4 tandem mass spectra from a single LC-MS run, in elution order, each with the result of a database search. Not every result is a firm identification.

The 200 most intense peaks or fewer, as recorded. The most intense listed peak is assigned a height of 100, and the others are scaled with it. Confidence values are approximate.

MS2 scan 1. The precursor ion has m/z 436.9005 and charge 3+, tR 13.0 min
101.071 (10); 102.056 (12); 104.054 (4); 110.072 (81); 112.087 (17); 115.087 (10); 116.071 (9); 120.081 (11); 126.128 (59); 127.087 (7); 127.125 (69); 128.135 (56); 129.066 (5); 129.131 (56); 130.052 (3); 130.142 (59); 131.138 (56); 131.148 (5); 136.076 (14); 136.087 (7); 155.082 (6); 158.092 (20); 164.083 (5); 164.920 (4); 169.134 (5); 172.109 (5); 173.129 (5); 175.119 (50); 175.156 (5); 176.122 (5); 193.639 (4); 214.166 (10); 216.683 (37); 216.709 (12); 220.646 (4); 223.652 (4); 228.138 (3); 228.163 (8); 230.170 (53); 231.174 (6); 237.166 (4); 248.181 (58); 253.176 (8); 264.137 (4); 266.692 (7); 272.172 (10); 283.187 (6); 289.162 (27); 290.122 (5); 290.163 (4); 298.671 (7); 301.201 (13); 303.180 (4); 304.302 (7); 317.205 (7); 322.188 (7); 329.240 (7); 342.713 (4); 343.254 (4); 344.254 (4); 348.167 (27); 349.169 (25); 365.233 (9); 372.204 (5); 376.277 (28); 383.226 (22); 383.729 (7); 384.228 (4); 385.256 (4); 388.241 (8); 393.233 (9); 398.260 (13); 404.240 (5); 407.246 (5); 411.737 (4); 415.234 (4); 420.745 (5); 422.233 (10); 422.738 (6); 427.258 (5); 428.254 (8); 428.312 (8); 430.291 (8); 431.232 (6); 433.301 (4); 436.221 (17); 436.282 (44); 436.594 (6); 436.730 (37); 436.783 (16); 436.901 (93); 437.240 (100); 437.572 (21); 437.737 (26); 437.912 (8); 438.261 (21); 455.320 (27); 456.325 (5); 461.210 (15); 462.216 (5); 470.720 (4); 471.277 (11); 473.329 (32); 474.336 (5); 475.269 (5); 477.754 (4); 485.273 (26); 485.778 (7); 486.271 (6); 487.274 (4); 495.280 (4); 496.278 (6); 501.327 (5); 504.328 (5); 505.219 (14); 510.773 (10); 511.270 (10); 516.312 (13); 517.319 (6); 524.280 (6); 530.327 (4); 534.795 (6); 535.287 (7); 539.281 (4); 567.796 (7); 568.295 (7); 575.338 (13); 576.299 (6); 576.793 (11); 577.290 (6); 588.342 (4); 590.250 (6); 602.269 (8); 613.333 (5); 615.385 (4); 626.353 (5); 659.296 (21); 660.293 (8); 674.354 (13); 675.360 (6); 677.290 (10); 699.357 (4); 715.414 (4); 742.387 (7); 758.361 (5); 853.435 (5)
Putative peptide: (+229.16)-RFVSEGDGGR
Probability correct: 70%
Identified fragments: 102.06 Imm-E, 112.09 Imm-R-NH3, 120.08 Imm-F, 126.13 reporter ion, 127.13 reporter ion, 128.14 reporter ion, 129.13 reporter ion, 130.14 reporter ion, 131.14 reporter ion, 131.15 reporter ion, 158.09 y1-NH3, 175.12 y1, 176.12 y1 isotope, 193.64 b1²⁺, 230.17 tag ion, 231.17 tag ion isotope, 289.16 y3, 290.16 y3 isotope, 431.23 precursor-NH3³⁺, 436.90 precursor³⁺, 461.21 y5, 462.22 y5 isotope, 510.77 b7²⁺, 511.27 b7²⁺ isotope, 516.31 b2-NH3, 517.32 b2-NH3 isotope, 539.28 b8²⁺, 567.80 b9²⁺, 568.30 b9²⁺ isotope, 590.25 y6, 615.39 b3-NH3, 677.29 y7

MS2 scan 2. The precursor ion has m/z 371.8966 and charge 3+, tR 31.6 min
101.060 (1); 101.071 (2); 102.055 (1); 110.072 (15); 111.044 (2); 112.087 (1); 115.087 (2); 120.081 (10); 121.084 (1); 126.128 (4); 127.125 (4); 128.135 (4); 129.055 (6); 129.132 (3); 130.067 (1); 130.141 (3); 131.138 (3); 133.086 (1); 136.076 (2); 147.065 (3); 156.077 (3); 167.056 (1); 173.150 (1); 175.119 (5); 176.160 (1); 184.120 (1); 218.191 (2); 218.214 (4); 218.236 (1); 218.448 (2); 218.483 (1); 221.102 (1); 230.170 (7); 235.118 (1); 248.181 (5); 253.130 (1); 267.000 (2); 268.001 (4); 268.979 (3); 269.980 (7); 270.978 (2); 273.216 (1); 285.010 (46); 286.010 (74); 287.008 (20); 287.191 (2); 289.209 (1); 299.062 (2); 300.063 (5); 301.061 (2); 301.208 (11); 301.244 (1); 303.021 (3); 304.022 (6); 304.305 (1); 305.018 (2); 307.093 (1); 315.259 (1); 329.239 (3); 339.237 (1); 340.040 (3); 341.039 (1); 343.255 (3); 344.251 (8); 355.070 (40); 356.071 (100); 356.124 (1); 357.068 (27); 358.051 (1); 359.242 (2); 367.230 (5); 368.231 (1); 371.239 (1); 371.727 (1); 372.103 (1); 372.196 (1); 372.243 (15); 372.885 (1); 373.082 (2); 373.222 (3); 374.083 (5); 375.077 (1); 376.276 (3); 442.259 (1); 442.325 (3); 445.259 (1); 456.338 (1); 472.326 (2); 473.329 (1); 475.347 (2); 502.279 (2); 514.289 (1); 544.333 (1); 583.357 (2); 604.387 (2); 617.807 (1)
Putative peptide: (+229.16)-HFQLALR
Probability correct: 55%
Identified fragments: 101.07 Imm-Q, 110.07 Imm-H, 112.09 Imm-R-NH3, 120.08 Imm-F, 121.08 Imm-F isotope, 126.13 reporter ion, 127.13 reporter ion, 128.14 reporter ion, 129.13 reporter ion, 130.14 reporter ion, 131.14 reporter ion, 175.12 y1, 184.12 b1²⁺, 230.17 tag ion, 339.24 a1, 359.24 y3, 367.23 b1, 368.23 b1 isotope, 472.33 y4, 473.33 y4 isotope, 583.36 y5-NH3

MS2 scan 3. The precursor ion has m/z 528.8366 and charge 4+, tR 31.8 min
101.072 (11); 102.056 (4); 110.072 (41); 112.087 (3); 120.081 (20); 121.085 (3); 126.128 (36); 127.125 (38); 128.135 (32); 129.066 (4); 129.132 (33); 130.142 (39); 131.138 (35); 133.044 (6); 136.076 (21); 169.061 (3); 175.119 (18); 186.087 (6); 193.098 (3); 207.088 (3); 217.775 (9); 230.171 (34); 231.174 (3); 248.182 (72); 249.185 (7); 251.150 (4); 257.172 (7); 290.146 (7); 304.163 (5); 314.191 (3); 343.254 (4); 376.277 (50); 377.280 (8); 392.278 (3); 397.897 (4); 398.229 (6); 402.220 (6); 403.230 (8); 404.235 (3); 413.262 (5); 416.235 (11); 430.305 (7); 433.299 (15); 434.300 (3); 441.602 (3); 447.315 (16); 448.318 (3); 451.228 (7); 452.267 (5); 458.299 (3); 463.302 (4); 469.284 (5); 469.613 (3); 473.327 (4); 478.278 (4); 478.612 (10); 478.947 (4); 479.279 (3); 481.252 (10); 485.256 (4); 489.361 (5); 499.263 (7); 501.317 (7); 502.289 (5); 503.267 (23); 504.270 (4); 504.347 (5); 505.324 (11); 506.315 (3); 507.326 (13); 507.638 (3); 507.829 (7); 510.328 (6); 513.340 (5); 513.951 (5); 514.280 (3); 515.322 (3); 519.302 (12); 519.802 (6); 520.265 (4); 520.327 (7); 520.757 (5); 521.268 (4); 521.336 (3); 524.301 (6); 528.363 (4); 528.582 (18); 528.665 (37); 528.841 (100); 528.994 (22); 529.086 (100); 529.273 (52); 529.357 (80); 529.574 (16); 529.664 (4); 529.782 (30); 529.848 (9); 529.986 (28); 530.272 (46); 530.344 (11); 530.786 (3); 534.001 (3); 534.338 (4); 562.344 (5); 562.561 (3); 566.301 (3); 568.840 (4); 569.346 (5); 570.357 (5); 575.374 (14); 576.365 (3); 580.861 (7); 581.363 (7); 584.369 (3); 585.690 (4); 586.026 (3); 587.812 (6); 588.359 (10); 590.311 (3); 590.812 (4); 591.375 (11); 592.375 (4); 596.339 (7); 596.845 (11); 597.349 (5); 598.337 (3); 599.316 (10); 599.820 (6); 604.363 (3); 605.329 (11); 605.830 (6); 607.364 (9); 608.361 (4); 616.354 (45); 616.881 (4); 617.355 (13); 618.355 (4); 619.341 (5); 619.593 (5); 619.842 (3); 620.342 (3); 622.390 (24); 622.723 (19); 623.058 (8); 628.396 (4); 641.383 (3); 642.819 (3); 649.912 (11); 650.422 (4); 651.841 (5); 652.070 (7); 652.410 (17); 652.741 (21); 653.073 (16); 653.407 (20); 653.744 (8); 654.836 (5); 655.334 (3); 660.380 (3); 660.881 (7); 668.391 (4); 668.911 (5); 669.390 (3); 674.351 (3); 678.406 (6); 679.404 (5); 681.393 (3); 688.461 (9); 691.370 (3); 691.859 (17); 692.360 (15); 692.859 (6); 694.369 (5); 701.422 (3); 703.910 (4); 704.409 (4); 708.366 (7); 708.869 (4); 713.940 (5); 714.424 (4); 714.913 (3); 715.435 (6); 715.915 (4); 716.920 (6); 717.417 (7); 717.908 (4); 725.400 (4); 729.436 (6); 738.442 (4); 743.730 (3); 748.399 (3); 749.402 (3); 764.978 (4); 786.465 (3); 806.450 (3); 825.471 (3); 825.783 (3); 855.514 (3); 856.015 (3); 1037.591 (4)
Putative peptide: unknown
Seems to contain ions of: (+229.16)-GDTLIGQC(+57.02)PDHLQAK(+229.16), charge 4, m/z 528.54; its peaks: 376.28 y1, 402.22 b2, 447.32 y2, 503.27 b3, 575.37 y3, 616.35 b4, 729.44 b5, 1037.59 y7

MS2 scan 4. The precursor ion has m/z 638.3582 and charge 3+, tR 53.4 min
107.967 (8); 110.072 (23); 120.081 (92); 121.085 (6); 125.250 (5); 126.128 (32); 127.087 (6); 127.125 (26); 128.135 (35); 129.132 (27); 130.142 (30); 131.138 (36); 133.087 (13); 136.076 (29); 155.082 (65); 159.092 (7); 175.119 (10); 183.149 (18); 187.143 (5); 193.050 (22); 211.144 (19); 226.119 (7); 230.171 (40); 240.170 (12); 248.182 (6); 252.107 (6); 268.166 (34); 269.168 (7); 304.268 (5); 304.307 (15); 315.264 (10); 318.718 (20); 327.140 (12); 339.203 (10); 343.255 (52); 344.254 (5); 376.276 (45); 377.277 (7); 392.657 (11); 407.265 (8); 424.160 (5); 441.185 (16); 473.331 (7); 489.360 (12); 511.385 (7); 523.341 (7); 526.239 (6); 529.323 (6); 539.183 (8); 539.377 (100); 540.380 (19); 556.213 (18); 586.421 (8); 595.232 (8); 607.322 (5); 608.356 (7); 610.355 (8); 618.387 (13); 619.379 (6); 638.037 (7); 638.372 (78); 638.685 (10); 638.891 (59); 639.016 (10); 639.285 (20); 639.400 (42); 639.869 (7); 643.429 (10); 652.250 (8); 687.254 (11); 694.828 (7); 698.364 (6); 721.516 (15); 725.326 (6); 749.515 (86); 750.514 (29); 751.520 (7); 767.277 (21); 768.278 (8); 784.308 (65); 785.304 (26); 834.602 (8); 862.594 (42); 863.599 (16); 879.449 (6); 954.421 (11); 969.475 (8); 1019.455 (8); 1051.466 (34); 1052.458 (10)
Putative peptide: (+42.01)-M(+15.99)DLGFWSRLLFIK(+229.16)
Probability correct: 25%
Identified fragments: 120.08 Imm-F, 121.09 Imm-F isotope, 126.13 reporter ion, 127.13 reporter ion, 128.14 reporter ion, 129.13 reporter ion, 130.14 reporter ion, 131.14 reporter ion, 159.09 Imm-W, 230.17 tag ion, 318.72 y3²⁺, 376.28 y1, 377.28 y1 isotope, 489.36 y2, 526.24 b8²⁺, 749.52 y4, 750.51 y4 isotope, 751.52 y4 2nd isotope, 862.59 y5, 863.60 y5 isotope, 1051.47 b8

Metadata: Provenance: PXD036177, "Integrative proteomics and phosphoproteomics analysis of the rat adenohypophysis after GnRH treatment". The biological material was derived from Rattus norvegicus. The study asks how gonadotropin-releasing hormone (GnRH) stimulation changes protein abundance and protein phosphorylation in the rat adenohypophysis, in relation to FSH synthesis and secretion. Male rats received a GnRH analog (gonadorelin) or served as negative controls, three pooled replicates per group. Samples were TMT-labelled, combined, fractionated by high-pH HPLC and analysed for the proteome and an IMAC-enriched phosphoproteome. The digest was prepared with trypsin. Spectra were recorded on Q Exactive HF using HCD fragmentation.